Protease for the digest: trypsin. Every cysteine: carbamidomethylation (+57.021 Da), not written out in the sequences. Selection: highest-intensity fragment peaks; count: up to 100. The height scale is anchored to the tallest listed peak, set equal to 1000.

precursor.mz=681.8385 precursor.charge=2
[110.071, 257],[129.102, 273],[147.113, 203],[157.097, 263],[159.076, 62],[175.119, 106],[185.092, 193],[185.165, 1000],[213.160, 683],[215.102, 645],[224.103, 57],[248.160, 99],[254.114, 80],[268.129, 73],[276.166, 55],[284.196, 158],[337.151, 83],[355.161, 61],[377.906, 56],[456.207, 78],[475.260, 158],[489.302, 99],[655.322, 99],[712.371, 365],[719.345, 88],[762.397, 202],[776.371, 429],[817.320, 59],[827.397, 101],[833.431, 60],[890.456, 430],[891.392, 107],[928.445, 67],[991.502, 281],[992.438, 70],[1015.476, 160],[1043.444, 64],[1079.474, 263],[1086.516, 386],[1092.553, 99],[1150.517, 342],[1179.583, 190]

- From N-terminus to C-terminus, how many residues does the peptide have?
  It has 13 residues.

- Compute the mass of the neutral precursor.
  1361.662 Da, from (m/z − 1.00728) × 2.

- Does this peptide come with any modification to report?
  Yep: oxidation on M9.

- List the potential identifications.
  VIASTDGPM[Oxidation]AQTR
How sure: 0.95
Competing matches: VIASTDGP[Oxidation]MAQTR, probability 0.05
Same sequence; the site is what is uncertain.

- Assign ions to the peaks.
  y1 175.12
y2 276.17
y4 475.26
y6 719.35
y7 776.37
y8 891.39
y9 992.44
y10 1079.47
y11 1150.52
b2 213.16
b3 284.20
y7-CH4SO 712.37
y8-CH4SO 827.40
y9-CH4SO 928.45
y10-CH4SO 1015.48
y11-CH4SO 1086.52
a2 185.17
internal AS 159.08

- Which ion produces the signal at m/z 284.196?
  Peak at m/z 284.196, assigned b3: the first 3 residues (VIA), charge 1+.

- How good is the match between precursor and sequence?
  Calculated m/z: 681.8377; error: +1.1 ppm.

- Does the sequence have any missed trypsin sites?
  No, none.